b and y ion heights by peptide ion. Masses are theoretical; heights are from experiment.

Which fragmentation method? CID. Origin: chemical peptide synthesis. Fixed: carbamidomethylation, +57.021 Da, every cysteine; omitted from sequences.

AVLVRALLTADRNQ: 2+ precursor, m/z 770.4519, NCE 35
261.119  0.02 [y2]
284.197  0.05 [b3]
362.247  0.01 [b7^2]
383.265  0.05 [b4]
409.212  0.01 [y7^2]
417.220  0.52 [y3]
469.313  0.01 [b9^2]
501.272  0.01 [y9^2]
532.247  0.05 [y4]
539.366  0.12 [b5]
562.345  0.01 [b11^2]
579.323  0.04 [y10^2]
603.284  0.08 [y5]
610.404  0.06 [b6]
628.857  0.03 [y11^2]
640.396  0.29 [b12^2]
685.399  0.04 [y12^2]
697.417  0.37 [b13^2]
704.332  0.19 [y6]
723.488  0.13 [b7]
734.933  0.02 [y13^2]
817.416  0.17 [y7]
836.572  0.22 [b8]
930.500  0.15 [y8]
937.619  0.09 [b9]
1001.537  0.30 [y9]
1008.656  0.10 [b10]
1123.683  1.00 [b11]
1157.639  0.01 [y10]
1256.707  0.01 [y11]
1279.784  0.01 [b12]
1393.827  0.11 [b13]

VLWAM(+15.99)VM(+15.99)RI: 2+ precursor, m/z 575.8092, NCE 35
213.160  0.10 [b2]
288.203  0.23 [y2]
341.175  0.02 [y5^2]
399.239  0.10 [b3]
435.238  0.14 [y3]
469.733  1.00 [y7^2]
470.276  0.90 [b4]
510.262  0.62 [b8^2]
526.275  0.11 [y8^2]
534.307  0.15 [y4]
617.312  0.08 [b5]
681.342  0.20 [y5]
716.380  0.08 [b6]
752.379  0.34 [y6]
863.415  0.17 [b7]
938.459  0.34 [y7]
1019.516  0.02 [b8]
1051.543  0.01 [y8]

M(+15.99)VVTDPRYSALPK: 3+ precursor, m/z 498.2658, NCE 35
147.113  0.01 [y1]
244.166  0.01 [y2]
247.111  0.02 [b2]
258.163  0.01 [y5^2]
339.695  0.01 [y6^2]
346.180  0.03 [b3]
357.250  0.01 [y3]
408.208  0.01 [b7^2]
428.287  0.01 [y4]
447.227  0.01 [b4]
466.272  1.00 [y8^2]
489.739  0.01 [b8^2]
515.319  0.01 [y5]
523.785  0.01 [y9^2]
533.255  0.01 [b9^2]
562.254  0.30 [b5]
574.309  0.02 [y10^2]
623.843  0.05 [y11^2]
625.316  0.01 [b11^2]
673.377  0.01 [y12^2]
673.842  0.01 [b12^2]
678.382  0.01 [y6]
834.483  0.01 [y7]

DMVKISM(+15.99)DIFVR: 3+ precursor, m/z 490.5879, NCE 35
175.119  0.10 [y1]
211.132  0.04 [y3^2]
247.075  0.20 [b2]
274.187  0.05 [y2]
294.165  0.07 [b5^2]
325.187  0.05 [y5^2]
346.143  0.10 [b3]
398.705  0.08 [y6^2]
411.198  0.16 [b7^2]
421.256  0.66 [y3]
442.221  0.06 [y7^2]
468.712  0.25 [b8^2]
474.238  0.10 [b4]
498.763  0.04 [y8^2]
525.254  0.36 [b9^2]
534.340  0.11 [y4]
562.810  0.36 [y9^2]
587.322  0.07 [b5]
598.788  0.08 [b10^2]
612.344  1.00 [y10^2]
648.322  0.09 [b11^2]
649.367  0.14 [y5]
674.354  0.02 [b6]
677.865  0.10 [y11^2]
796.402  0.03 [y6]
821.390  0.03 [b7]
883.434  0.02 [y7]
936.417  0.08 [b8]
996.518  0.01 [y8]
1049.501  0.01 [b9]
1124.613  0.01 [y9]

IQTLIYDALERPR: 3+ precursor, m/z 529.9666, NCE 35
175.119  0.01 [y1]
214.640  0.01 [y3^2]
242.150  0.11 [b2]
272.172  0.01 [y2]
279.161  0.01 [y4^2]
343.198  0.03 [b3]
371.222  0.03 [y6^2]
428.273  0.01 [y3]
428.735  0.01 [y7^2]
456.282  0.01 [b4]
510.267  0.06 [y8^2]
557.315  0.01 [y4]
566.809  0.09 [y9^2]
569.366  0.01 [b5]
623.351  0.14 [y10^2]
670.399  0.01 [y5]
673.875  1.00 [y11^2]
707.390  0.01 [b12^2]
732.429  0.01 [b6]
737.904  0.09 [y12^2]
741.437  0.01 [y6]
847.456  0.01 [b7]
856.464  0.01 [y7]
918.493  0.01 [b8]
1132.611  0.01 [y9]